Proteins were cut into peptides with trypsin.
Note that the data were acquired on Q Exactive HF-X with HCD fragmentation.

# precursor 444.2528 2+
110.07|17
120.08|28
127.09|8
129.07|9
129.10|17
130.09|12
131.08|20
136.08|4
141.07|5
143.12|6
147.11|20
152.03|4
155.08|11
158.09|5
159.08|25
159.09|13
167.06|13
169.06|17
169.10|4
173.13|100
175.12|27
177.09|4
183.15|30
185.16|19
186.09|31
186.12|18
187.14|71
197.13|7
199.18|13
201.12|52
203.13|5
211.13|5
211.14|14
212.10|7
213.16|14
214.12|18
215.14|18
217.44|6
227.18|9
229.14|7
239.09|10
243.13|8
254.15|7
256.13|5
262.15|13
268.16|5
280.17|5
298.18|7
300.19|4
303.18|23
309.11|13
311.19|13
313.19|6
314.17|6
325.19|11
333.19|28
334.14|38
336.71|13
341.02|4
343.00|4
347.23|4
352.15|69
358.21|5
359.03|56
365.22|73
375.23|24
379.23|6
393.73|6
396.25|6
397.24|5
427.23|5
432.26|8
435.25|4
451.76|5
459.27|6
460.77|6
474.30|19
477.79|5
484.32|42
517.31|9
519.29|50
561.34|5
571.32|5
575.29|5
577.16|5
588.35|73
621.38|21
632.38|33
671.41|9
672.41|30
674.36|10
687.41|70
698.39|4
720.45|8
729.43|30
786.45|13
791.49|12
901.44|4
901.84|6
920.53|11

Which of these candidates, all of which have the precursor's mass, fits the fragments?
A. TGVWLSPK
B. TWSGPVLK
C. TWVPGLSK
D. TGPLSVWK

Candidate D. b and y ions matched to peaks: 6 for A, 3 for B, 4 for C and 11 for D.

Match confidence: 99%
Marked peaks:
* 147.11 = y1
* 333.19 = y2
* 432.26 = y3
* 519.29 = y4
* 632.38 = y5
* 729.43 = y6
* 365.22 = y6^2
* 786.45 = y7
* 393.73 = y7^2
* 159.08 = b2
* 256.13 = b3
* 129.10 = y1-H2O
* 130.09 = y1-NH3
* 141.07 = b2-H2O
* 131.08 = a2
* 435.25 = precursor-H2O^2
* 268.16 = internal-GPL
* 280.17 = internal-PLS-H2O
* 298.18 = internal-PLS
* 397.24 = internal-PLSV
* 159.09 = Imm-W
Likely also present: SLVNVLSR, 2+, precursor 444.27. Ions: y1 175.12, b2 201.12, y2 262.15, b3 300.19, y3 375.23, y4 474.30, y5 588.35, y6 687.41